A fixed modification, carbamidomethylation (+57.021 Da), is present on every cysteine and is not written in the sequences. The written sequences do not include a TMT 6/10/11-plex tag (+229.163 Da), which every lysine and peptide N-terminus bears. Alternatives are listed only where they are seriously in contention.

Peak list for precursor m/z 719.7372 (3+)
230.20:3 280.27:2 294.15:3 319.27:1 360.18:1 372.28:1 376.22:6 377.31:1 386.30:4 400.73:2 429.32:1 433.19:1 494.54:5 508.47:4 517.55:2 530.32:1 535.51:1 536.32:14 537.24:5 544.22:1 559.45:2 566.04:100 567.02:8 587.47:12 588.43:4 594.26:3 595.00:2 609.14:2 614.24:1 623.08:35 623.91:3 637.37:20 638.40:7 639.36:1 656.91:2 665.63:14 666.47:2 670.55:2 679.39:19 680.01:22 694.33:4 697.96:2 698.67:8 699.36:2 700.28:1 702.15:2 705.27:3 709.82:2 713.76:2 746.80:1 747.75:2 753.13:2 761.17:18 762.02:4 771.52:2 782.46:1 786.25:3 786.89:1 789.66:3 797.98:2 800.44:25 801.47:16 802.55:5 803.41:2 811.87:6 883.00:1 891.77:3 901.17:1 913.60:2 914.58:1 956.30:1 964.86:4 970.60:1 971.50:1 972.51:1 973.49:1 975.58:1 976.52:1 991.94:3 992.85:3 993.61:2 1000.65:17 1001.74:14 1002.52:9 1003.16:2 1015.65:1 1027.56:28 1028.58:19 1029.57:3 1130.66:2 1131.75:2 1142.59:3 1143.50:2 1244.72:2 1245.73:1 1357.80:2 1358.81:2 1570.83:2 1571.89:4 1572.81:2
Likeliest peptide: KPSPFDGGIYTCK (prob. 0.99)
PTMs: only the fixed ones
Chemical formula: C90[13C]12H160N19[15N]3O26S
Organism: Mus musculus
Precursor neutral mass: 2156.190 Da
Residues whose order the peaks leave open: P2-S3, P4-F5
Peak annotations: b1^2 = 294.15 | y1 = 376.22 | y1+i = 377.31 | b3^2 = 386.30 | b5^2 = 508.47 | y2 = 536.32 | y2+i = 537.24 | b6^2 = 566.04 | b1 = 587.47 | b1+i = 588.43 | b7^2 = 594.26 | b8^2 = 623.08 | y3 = 637.37 | y3+i = 638.40 | b9^2 = 679.39 | y10^2 = 694.33 | precursor-H2O^3 = 713.76 | b10^2 = 761.17 | b3 = 771.52 | y4 = 800.44 | y4+i = 801.47 | b12^2 = 891.77 | y7 = 1027.56 | y7+i = 1028.58 | b6 = 1130.66 | b6+i = 1131.75 | y8 = 1142.59 | y8+i = 1143.50 | b8 = 1244.72 | b8+i = 1245.73 | b9 = 1357.80 | y12 = 1570.83

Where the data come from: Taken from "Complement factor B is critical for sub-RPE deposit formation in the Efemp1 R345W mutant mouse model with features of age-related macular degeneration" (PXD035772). In terms of species, the sample is from Mus musculus. Proteolytic enzyme: trypsin. Spectra were recorded on Orbitrap Fusion Lumos using CID fragmentation. Fragment masses are of low resolution, good to about 0.5 m/z.